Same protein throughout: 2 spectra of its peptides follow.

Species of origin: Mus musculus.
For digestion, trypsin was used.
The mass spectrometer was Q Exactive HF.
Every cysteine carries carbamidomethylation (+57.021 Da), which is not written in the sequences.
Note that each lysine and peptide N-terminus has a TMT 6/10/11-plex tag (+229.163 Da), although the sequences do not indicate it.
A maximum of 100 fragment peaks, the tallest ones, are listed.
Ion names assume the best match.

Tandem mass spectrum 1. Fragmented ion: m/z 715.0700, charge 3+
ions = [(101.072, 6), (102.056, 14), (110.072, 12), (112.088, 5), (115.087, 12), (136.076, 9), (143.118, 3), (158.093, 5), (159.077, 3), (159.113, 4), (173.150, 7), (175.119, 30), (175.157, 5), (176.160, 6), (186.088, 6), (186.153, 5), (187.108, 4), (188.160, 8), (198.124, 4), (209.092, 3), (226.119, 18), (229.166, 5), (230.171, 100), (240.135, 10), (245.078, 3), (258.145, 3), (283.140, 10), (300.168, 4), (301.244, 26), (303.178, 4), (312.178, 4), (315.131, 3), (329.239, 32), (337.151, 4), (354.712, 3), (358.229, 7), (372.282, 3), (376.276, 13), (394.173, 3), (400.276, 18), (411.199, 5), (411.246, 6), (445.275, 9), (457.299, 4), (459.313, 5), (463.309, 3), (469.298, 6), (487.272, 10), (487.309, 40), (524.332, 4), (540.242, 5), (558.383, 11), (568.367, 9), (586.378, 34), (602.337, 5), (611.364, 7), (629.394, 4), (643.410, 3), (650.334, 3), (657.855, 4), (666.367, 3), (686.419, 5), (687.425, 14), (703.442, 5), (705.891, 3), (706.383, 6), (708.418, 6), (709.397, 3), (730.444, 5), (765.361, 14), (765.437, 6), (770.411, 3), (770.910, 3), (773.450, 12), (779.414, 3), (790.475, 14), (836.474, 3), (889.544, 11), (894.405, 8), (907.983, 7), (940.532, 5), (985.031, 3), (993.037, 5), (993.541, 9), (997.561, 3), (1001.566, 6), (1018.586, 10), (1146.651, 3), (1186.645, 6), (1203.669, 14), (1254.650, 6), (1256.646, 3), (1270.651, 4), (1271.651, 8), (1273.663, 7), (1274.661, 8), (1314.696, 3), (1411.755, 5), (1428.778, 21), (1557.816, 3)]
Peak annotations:
y1+ +R: 175.12
y4+ +GNK: 703.44
y5+ +S: 790.48
y6+ +V: 889.54
y6++: 445.28
y7+ +E: 1018.59
y8+ +Q: 1146.65
y9+ +G: 1203.67
y9++: 602.34
y10++ +Q: 666.37
y11+ +P: 1428.78
y12+ +E: 1557.82
y12++: 779.41
y15++ +ASV: 907.98
b1+ +V: 329.24
b2+ +A: 400.28
b3+ +S: 487.31
b4+ +V: 586.38
b7+ +EPQ: 940.53
b8+ +G: 997.56
b10+ +QE: 1254.65
y1-NH3+: 158.09
y3-NH3+: 629.39
y4-NH3+: 686.42
y5-NH3+: 773.45
y7-NH3+: 1001.57
y9-NH3+: 1186.65
y10-NH3+: 1314.70
y10-NH3++: 657.86
y11-NH3+: 1411.76
y11-H2O++: 705.89
y11-NH3++: 706.38
y12-H2O++: 770.41
b3-H2O+: 469.30
b4-H2O+: 568.37
a1+: 301.24
a2+: 372.28
a3+: 459.31
a4+: 558.38
parent-NH3+++: 709.40
AS internal: 159.08
SV-CO internal: 159.11
QG internal: 186.09
SV internal: 187.11
PQ-CO internal: 198.12
PQ internal: 226.12
ASV-H2O internal: 240.14
ASV internal: 258.15
PQG internal: 283.14
GQE internal: 315.13
PQGQ internal: 411.20
PQGQE internal: 540.24
imm. Q: 101.07
imm. E: 102.06
imm. R-NH3: 112.09
whole tag: 230.17
y12-H2O++ 13C: 770.91
Proposed peptide: VASVEPQGQEVSGNKR
How sure: 99%
Other contenders: nothing close

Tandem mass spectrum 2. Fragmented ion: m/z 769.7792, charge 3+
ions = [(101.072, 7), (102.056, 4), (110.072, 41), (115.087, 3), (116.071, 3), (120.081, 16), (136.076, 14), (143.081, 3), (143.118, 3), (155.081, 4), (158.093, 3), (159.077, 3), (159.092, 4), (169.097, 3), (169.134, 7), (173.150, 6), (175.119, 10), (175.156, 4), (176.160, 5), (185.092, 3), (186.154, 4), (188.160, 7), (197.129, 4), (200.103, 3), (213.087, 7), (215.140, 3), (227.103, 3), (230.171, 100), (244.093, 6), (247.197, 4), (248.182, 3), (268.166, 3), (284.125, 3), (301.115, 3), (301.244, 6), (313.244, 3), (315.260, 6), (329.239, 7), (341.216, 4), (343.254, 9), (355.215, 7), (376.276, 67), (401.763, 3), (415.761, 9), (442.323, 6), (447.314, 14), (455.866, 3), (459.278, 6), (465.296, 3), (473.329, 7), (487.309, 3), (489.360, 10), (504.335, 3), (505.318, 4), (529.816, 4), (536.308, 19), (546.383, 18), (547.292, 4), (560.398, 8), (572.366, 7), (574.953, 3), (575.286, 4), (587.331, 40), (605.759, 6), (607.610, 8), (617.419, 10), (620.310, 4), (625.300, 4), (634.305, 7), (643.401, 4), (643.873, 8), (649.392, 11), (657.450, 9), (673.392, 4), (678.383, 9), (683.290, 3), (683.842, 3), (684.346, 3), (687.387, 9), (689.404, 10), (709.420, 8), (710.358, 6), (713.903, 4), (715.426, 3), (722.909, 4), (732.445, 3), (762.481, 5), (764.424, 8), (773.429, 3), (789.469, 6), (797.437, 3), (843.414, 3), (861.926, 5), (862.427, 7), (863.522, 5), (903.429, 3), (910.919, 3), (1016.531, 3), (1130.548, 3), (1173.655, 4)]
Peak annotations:
y1+ +K: 376.28
y2+ +C: 536.31
y3+ +L: 649.39
y4+ +L: 762.48
y5+ +T: 863.52
b3++ +NKE: 415.76
b4++ +V: 465.30
b5++ +E: 529.82
b6+ +D: 1173.66
b6++: 587.33
b7++ +L: 643.87
b8++ +S: 687.39
b9++ +A: 722.91
b10++ +T: 773.43
b8-H2O++: 678.38
b9-H2O++: 713.90
b10-H2O++: 764.42
imm. E: 102.06
whole tag: 230.17
Proposed peptide: NKEVEDLSATLLCK
How sure: 99%
Other contenders: nothing close

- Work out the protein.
  Myomegalin (Pde4dip, Q80YT7).